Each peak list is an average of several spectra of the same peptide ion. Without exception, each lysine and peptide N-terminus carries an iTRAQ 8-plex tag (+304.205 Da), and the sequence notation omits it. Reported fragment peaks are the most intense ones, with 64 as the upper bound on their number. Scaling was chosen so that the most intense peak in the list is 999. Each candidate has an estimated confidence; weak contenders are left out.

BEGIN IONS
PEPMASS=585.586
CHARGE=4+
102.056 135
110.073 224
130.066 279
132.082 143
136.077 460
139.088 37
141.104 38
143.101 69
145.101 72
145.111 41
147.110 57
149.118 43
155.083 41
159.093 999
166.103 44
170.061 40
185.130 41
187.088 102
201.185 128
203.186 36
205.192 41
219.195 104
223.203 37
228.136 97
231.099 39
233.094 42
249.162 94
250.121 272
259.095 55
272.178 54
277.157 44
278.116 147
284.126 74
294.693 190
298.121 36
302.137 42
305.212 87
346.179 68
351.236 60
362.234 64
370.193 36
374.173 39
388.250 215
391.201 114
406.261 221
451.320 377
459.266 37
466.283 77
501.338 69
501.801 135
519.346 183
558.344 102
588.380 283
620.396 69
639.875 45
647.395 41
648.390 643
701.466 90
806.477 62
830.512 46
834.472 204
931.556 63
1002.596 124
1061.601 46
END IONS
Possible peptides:
* TIEWLNYIATELHK (very high)
Formula: C95[13C]14H171N25[15N]2O29
Share of listed intensity explained: 75%
From protein: Glutathione S-transferase GstA (gstA, P0A9D2)
Organism: Escherichia coli
Residues whose order the peaks leave open: L5-N6
Peak assignments: 159.093 -> imm W | 648.390 -> b3 | 136.077 -> imm Y | 451.320 -> y1 | 588.380 -> y2 | 250.121 -> internal-NY-CO | 110.073 -> imm H | 406.261 -> b1 | 834.472 -> b4 | 294.693 -> y2²⁺ | 519.346 -> b2 | 278.116 -> internal-NY | 501.801 -> y6²⁺ | 102.056 -> imm E | 1002.596 -> y6 | 391.201 -> internal-LNY | 558.344 -> y7²⁺ | 228.136 -> internal-LN | 249.162 -> internal-YI-CO | 701.466 -> y3 | 305.212 -> intact tag | 466.283 -> y5²⁺ | 284.126 -> internal-ATE-H2O | 501.338 -> b2-H2O | 620.396 -> a3 | 931.556 -> y5 | 806.477 -> a4 | 351.236 -> y3²⁺ | 830.512 -> y4 | 1061.601 -> b6 | 639.875 -> y8²⁺ | 277.157 -> internal-YI | 302.137 -> internal-ATE | 185.130 -> internal-IA | 231.099 -> internal-TE

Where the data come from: Sample organism: Escherichia coli. How were the ions fragmented? By HCD.